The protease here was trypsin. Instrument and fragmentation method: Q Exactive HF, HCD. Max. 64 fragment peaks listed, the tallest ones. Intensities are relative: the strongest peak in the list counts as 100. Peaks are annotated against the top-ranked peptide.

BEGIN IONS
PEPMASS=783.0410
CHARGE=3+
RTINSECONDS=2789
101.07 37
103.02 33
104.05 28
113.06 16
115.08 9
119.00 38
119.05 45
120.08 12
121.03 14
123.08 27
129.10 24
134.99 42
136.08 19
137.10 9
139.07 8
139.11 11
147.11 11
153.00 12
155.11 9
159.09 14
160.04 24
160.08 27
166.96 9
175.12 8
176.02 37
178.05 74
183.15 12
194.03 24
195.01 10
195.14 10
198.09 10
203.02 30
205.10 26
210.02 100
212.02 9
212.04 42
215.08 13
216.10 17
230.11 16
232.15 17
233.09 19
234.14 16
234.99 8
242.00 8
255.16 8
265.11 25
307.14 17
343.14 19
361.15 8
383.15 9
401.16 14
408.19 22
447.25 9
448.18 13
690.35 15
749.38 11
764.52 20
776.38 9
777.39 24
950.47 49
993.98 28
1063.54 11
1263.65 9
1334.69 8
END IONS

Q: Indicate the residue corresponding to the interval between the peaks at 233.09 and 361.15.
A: The step is 128.06; glutamine (Q) has residue mass 128.06 and matches it.

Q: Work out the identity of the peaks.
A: 147.11 (y1), 307.14 (y2), 408.19 (y3), 950.47 (y17^2+), 993.98 (y18^2+), 233.09 (b2), 361.15 (b3), 448.18 (b4), 129.10 (y1-18), 215.08 (b2-18), 343.14 (b3-18), 205.10 (a2), 101.07 (Q immonium), 104.05 (M immonium), 136.08 (Y immonium)

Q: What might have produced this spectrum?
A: MTQSPSSMYASLGERVTITC(+57.02)K - very high

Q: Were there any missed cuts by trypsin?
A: 1, after R15.

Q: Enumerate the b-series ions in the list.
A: b2, b3 and b4.

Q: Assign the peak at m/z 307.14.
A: Ion y2 is the peak at m/z 307.14: the last 2 residues (CK), charge 1+.

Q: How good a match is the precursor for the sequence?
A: theoretical_mz=783.0412; error=-0.3 ppm.